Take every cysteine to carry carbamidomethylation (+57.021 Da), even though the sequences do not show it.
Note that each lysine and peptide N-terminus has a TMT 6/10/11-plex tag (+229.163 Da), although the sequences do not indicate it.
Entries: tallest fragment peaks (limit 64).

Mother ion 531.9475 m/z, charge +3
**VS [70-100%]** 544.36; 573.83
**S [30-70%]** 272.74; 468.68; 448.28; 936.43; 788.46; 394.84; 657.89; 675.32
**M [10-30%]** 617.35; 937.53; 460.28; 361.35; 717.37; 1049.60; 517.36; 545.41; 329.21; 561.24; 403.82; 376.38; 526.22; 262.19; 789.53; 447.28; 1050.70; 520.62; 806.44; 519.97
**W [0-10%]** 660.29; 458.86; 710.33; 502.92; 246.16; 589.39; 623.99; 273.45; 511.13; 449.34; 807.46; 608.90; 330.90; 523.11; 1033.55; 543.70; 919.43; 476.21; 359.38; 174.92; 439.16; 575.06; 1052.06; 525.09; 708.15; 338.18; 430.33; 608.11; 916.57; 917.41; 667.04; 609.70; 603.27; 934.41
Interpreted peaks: 262.19 = y2 +SR; 448.28 = y4 +SV; 561.24 = y5 +L; 675.32 = y6 +N; 338.18 = y6^2+; 806.44 = y7 +M; 403.82 = y7^2+; 439.16 = y8^2+ +A; 934.41 = y9 +G; 476.21 = b2 +MD; 589.39 = b3 +L; 660.29 = b4 +A; 717.37 = b5 +G; 788.46 = b6 +A; 394.84 = b6^2+; 919.43 = b7 +M; 460.28 = b7^2+; 1033.55 = b8 +N; 517.36 = b8^2+; 573.83 = b9^2+ +L; 667.04 = b11^2+ +SV; 544.36 = y5-NH3; 329.21 = y6-H2O^2+; 458.86 = y9-H2O^2+; 657.89 = b11-H2O^2+; 361.35 = y3 or b1; 617.35 = y12^2+ or b10^2+; 526.22 = parent-H2O^3+; 449.34 = y4 13C; 545.41 = y5-NH3 13C; 789.53 = b6 13C; 807.46 = y7 13C
Hits: {"MDLAGAMNLSVSR": "99%"}
Modified residues: only the fixed ones
Elemental formula: C63[13C]4H117N18[15N]O21S2
Error: -0.7 ppm
Bonds covered: 9 of 12
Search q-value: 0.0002
Precursor neutral mass: 1592.821 Da

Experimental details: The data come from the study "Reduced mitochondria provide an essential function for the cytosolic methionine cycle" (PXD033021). Sample from Paratrimastix pyriformis. Experimental condition: material: cells; tmt channels: differential centrifugation subcellular fractions (LOPIT). Digestion was done with trypsin. Instrument: Orbitrap Fusion; fragmentation: CID. Fragment m/z values are accurate only to about 0.5.